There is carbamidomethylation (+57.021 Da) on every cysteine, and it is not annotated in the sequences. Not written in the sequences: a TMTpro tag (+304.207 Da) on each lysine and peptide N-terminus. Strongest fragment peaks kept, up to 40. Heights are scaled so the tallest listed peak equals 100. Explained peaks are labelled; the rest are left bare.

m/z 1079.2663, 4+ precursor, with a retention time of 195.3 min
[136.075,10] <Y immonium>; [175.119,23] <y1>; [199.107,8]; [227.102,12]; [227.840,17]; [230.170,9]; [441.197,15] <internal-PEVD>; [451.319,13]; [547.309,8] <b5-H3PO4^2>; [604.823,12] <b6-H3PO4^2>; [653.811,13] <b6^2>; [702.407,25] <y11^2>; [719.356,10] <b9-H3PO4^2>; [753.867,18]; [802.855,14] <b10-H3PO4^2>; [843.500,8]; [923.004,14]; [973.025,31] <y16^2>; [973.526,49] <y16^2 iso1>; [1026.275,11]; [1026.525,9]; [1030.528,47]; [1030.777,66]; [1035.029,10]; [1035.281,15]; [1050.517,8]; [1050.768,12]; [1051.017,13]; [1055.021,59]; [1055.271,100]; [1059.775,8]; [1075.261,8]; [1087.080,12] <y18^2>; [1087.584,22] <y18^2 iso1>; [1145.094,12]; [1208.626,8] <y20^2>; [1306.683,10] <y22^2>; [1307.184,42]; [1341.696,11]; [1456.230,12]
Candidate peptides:
1. KGS[+79.9663]DDDGGDS[+79.9663]PVQDIDTPEVDLYQLQVNTLRR (90%)
Mods: phosphorylation on S3 and phosphorylation on S10
Formula: C164[13C]14H289N45[15N]4O70P2
Precursor error: -0.6 ppm
Protein match: Histone deacetylase complex subunit SAP30 (SAP30, O75446)
Order not fixed by the main ion series: K1-D6, G7-S10, P11-V12, Q13-D14, I15-D16, T17-D21, L22-R31

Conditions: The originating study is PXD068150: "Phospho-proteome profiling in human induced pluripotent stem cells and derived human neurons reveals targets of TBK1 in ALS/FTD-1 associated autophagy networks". Sample origin: Homo sapiens. The digest was prepared with trypsin. MS/MS fragmentation: HCD.